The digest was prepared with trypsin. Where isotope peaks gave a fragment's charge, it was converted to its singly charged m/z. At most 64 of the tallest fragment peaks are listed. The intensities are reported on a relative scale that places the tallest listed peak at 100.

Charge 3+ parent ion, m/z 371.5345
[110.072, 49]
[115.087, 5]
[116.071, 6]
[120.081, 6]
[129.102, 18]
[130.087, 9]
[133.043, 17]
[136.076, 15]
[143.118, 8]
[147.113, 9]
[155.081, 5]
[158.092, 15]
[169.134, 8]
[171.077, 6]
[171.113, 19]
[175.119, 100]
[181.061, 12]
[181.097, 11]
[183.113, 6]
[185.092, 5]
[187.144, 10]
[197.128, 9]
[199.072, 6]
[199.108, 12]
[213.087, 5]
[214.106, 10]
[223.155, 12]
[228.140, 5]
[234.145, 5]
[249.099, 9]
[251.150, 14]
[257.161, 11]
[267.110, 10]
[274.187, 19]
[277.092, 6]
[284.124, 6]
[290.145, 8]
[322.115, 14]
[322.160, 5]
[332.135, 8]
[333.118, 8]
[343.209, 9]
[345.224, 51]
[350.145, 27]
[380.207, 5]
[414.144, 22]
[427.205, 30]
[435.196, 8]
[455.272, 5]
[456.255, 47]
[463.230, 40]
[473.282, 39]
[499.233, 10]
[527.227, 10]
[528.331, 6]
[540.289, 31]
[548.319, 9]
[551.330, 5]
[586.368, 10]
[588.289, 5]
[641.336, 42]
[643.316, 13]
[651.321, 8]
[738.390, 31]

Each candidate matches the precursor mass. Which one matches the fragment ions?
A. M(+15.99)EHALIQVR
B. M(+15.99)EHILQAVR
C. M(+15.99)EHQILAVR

B, which is M(+15.99)EHILQAVR. Matched b and y ions per candidate: 3 for A, 7 for B and 4 for C.

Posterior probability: 99%
Interpreted peaks: 110.072 = Imm-H, 158.092 = y1-NH3, 175.119 = y1, 213.087 = b2-CH4SO, 257.161 = y2-NH3, 274.187 = y2, 345.224 = y3, 350.145 = b3-CH4SO, 414.144 = b3, 455.272 = y4-H2O, 456.255 = y4-NH3, 463.230 = b4-CH4SO, 473.282 = y4, 499.233 = a4, 527.227 = b4, 586.368 = y5